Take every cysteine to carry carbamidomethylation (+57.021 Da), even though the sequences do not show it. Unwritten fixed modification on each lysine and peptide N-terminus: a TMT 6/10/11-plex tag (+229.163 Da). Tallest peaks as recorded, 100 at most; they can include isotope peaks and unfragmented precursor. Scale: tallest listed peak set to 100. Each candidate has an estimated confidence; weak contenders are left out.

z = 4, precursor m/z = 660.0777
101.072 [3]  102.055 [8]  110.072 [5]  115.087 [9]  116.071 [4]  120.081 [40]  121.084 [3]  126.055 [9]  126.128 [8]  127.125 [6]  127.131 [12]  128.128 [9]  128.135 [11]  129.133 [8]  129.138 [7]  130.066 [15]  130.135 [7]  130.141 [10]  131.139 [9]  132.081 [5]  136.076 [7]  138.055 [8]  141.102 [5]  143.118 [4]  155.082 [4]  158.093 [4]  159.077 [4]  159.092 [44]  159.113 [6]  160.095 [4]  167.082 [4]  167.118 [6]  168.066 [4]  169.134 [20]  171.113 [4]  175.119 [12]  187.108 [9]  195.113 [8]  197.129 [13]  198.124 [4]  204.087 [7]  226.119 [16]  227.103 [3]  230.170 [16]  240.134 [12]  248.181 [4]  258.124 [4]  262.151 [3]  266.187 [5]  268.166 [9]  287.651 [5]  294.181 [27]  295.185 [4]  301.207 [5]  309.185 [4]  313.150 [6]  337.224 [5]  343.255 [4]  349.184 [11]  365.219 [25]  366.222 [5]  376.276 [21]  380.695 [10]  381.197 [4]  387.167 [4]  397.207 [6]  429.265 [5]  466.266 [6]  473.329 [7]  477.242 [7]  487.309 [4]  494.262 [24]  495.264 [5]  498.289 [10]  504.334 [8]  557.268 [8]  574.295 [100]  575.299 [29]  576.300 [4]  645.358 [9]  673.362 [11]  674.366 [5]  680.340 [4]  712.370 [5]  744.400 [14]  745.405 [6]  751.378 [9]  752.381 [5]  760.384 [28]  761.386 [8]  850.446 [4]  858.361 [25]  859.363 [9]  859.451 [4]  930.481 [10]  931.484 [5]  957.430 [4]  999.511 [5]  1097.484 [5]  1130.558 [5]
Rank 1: AQS[Phospho]FDVASVPPVAEWAVPQSSR
Assignment confidence: 0.99
PTMs: phosphorylation on S3
Elemental formula: C112[13C]4H179N29[15N]O38P
Calculated monoisotopic mass: 2636.2839 Da
Mass error: -0.8 ppm
Bond coverage: 14 of 21
Protein: Intersectin-1 (ITSN1, Q15811)
Protein positions: 201-222
Organism: Homo sapiens
Precursor neutral mass: 2636.282 Da
Order taken from the database: S3-D5, A7-V9, P10-V12, A13-E14
Assignments: y1+ at 175.119 | y2+ at 262.151 | y3+ at 349.184 | y4+ at 477.242 | y5+ at 574.295 | y5++ at 287.651 | y6+ at 673.362 | y7+ at 744.400 | y8+ at 930.481 | y10+ at 1130.558 | y13++ at 712.370 | b1+ at 301.207 | b2+ at 429.265 | b5+ at 858.361 | b6+ at 957.430 | y1-NH3+ at 158.093 | y5-NH3+ at 557.268 | b3-H3PO4+ at 498.289 | b4-H3PO4+ at 645.358 | b5-H3PO4+ at 760.384 | b6-H3PO4+ at 859.451 | b8-H2O+ at 1097.484 | VA-CO internal at 143.118 | AS internal at 159.077 | SV-CO internal at 159.113 | PP-CO internal at 167.118 | VP-CO internal at 169.134 | VA internal at 171.113 | SV internal at 187.108 | PP internal at 195.113 | VP internal at 197.129 | PQ-CO internal at 198.124 | PQ internal at 226.119 | WA internal at 258.124 | PVA internal at 268.166 | VPP internal at 294.181 | PQS internal at 313.150 | PPVA internal at 365.219 | AEW internal at 387.167 | PVAE internal at 397.207 | PPVAE internal at 494.262 | PPVAEW internal at 680.340 | immonium Q at 101.072 | immonium E at 102.055 | immonium F at 120.081 | immonium W at 159.092 | cleaved tag at 230.170 | tag reporter at 126.128 | tag reporter at 127.125 | tag reporter at 127.131 | tag reporter at 128.128 | tag reporter at 128.135 | tag reporter at 129.133 | tag reporter at 129.138 | tag reporter at 130.135 | tag reporter at 130.141 | tag reporter at 131.139 | immonium F M+1 at 121.084 | immonium W M+1 at 160.095 | VPP internal M+1 at 295.185 | PPVA internal M+1 at 366.222 | PPVAE internal M+1 at 495.264 | y5+ M+1 at 575.299 | y5+ M+2 at 576.300 | y6+ M+1 at 674.366 | y7+ M+1 at 745.405 | b5-H3PO4+ M+1 at 761.386 | b5+ M+1 at 859.363 | y8+ M+1 at 931.484

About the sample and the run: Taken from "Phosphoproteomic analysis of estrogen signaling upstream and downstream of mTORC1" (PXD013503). The sample under study is from Homo sapiens. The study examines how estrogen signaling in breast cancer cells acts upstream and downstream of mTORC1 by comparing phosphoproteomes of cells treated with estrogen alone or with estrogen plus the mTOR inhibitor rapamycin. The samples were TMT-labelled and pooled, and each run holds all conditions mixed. Sample details: strain: MCF-7; material: cells; mixed conditions: estrogen; estrogen plus rapamycin. The data come from Q Exactive.